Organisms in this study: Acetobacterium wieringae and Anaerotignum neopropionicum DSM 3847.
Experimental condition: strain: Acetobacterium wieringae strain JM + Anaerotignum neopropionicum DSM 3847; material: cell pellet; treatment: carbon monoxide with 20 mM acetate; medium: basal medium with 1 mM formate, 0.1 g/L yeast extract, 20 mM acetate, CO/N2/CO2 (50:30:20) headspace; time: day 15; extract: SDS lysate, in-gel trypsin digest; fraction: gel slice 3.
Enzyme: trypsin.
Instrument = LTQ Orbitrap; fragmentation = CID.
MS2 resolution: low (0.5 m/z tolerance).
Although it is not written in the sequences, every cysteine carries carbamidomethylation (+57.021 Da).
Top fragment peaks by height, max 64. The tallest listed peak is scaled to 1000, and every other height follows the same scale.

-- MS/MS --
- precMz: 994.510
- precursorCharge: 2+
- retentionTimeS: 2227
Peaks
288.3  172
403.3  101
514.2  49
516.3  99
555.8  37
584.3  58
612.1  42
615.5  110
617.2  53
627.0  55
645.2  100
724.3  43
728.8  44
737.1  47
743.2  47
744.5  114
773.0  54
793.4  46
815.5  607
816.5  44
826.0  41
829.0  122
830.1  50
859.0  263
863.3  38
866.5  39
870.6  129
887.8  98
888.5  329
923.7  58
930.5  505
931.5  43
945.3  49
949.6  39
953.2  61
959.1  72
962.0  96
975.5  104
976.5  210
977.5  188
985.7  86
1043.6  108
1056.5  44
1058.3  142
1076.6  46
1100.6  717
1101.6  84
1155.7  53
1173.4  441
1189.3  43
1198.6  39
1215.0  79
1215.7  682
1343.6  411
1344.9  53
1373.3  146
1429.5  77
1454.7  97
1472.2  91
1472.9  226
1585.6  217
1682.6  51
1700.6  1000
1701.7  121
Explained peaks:
y2+ +LR 288.3
y5+ +VID 615.5
y6+ +E 744.5
y7+ +A 815.5
y8+ +D 930.5
y9+ +I 1043.6
y10+ +G 1100.6
y11+ +D 1215.7
y12+ +K 1343.6
y15++ +MLE 859.0
y16++ +E 923.7
y17++ +A 959.1
b6+ 645.2
b8+ +KD 888.5
b9+ +G 945.3
b10+ +I 1058.3
b11+ +D 1173.4
b16+ 1700.6
y11-NH3+ 1198.6
b8-H2O+ 870.6
b11-H2O+ 1155.7
a6+ 617.2
y3+ or b4+ 403.3
b5+ or y4+ 516.3
b14-H2O+ or y13-H2O+ 1454.7
y13+ or b14+ 1472.9
b15+ or y14+ 1585.6
parent-H2O++ 985.7
y7+ isotope 816.5
y8+ isotope 931.5
y10+ isotope 1101.6
b16+ isotope 1701.7
Possible identities:
  AAEMLEKDGIDAEVIDLR (high, 99%)
Monoisotopic mass: 1986.9932 Da
Bond coverage: 12 of 17
Protein's organism: Acetobacterium wieringae
Residues the ladder does not order: M4-E6, V14-D16, L17-R18